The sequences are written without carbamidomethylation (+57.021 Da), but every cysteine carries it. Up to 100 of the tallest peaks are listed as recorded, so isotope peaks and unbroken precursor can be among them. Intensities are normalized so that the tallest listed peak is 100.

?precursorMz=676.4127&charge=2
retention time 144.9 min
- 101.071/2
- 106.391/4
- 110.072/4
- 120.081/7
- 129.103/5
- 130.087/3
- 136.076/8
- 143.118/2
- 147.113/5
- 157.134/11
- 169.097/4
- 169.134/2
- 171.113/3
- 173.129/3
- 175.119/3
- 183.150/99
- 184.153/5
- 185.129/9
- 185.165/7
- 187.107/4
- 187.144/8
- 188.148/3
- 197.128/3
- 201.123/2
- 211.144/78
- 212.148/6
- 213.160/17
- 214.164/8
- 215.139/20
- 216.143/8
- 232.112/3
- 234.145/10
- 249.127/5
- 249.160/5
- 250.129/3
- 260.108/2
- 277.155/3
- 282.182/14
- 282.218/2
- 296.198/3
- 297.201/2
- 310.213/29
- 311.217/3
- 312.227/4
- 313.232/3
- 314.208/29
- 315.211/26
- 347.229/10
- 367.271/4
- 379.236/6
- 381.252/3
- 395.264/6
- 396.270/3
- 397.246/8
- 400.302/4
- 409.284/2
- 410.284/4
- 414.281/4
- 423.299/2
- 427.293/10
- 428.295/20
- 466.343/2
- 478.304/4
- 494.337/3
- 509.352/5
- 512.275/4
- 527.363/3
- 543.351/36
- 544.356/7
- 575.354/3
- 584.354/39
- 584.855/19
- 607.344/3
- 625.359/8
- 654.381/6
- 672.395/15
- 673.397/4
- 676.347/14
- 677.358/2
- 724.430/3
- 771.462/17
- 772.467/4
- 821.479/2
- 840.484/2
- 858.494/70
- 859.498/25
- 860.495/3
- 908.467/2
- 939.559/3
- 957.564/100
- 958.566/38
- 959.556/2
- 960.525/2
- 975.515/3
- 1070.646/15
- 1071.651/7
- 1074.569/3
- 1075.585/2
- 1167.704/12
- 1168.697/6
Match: LAPIVSVEPVLSK
Match probability: 99%
Explained intensity: 74%
Backbone bonds with an ion: 10 of 12
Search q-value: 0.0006
Protein: GDNF family receptor alpha-1 (GFRA1, O13156)
Location: 137-149
Species: Gallus gallus
Neutral mass: 1350.811 Da
Order taken from the database: L1-A2, P9-V10
Interpreted peaks: [(129.10, "y1-H2O"), (130.09, "y1-NH3"), (147.11, "y1"), (157.13, "a2"), (169.10, "internal AP"), (169.13, "internal PV-CO"), (173.13, "internal LS-CO"), (183.15, "internal PI-CO"), (184.15, "internal PI-CO 13C"), (185.13, "b2"), (185.17, "internal IV-CO"), (187.11, "internal VS"), (197.13, "internal PV"), (201.12, "internal LS"), (211.14, "internal PI"), (212.15, "internal PI 13C"), (213.16, "internal IV"), (234.15, "y2"), (282.18, "b3"), (310.21, "internal PIV"), (311.22, "internal PIV 13C"), (347.23, "y3"), (367.27, "a4"), (381.25, "internal APIV"), (395.26, "b4"), (396.27, "b4 13C"), (397.25, "internal PIVS"), (466.34, "a5"), (494.34, "b5"), (543.35, "y5"), (544.36, "y5 13C"), (575.35, "y11-H2O²⁺"), (584.35, "y11²⁺"), (584.86, "y11²⁺ 13C"), (625.36, "internal PIVSVE"), (654.38, "y6-H2O"), (672.40, "y6"), (673.40, "y6 13C"), (771.46, "y7"), (772.47, "y7 13C"), (840.48, "y8-H2O"), (858.49, "y8"), (859.50, "y8 13C"), (860.50, "y8 13C2"), (939.56, "y9-H2O"), (957.56, "y9"), (958.57, "y9 13C"), (1070.65, "y10"), (1071.65, "y10 13C"), (1167.70, "y11")]

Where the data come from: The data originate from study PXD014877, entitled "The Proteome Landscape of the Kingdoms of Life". Sample conditions: organism: Gallus gallus; fraction: high-pH fraction 7. Digestion: trypsin. Fragmentation was carried out by HCD, with Q Exactive as the instrument.